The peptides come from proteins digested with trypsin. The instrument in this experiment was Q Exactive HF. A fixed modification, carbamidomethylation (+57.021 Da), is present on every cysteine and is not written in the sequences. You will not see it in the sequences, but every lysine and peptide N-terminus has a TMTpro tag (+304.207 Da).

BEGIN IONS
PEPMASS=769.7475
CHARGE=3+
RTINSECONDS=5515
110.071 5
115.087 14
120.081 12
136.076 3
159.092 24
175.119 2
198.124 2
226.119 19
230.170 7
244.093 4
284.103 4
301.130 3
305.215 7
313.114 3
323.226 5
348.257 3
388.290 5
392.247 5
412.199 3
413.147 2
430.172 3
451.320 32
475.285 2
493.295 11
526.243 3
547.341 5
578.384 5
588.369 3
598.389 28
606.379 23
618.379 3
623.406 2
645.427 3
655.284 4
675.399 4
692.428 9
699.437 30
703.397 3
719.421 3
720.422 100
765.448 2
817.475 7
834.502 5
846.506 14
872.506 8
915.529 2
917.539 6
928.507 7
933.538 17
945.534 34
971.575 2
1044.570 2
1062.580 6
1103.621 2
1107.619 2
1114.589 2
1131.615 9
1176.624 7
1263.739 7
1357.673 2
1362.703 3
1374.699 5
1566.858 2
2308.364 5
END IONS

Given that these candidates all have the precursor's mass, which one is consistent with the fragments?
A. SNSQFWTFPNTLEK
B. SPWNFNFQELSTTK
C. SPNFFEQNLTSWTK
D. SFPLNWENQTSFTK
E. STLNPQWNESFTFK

Candidate E.

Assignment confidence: high
Assignments:
451.320: y1
598.389: y2
699.437: y3
846.506: y4
933.538: y5
1062.580: y6
1176.624: y7
1362.703: y8
392.247: b1
493.295: b2
606.379: b3
720.422: b4
817.475: b5
945.534: b6
1131.615: b7
1374.699: b9
915.529: y5-H2O
1044.570: y6-H2O
475.285: b2-H2O
588.369: b3-H2O
703.397: b4-NH3
928.507: b6-NH3
1114.589: b7-NH3
1357.673: b9-NH3
578.384: a3
692.428: a4
917.539: a6
1103.621: a7
198.124: PQ-CO internal
226.119: PQ internal
244.093: NE internal
301.130: WN internal
412.199: PQW internal
430.172: WNE internal
526.243: NPQW internal
655.284: PQWNE internal
120.081: imm. F
159.092: imm. W
305.215: tag ion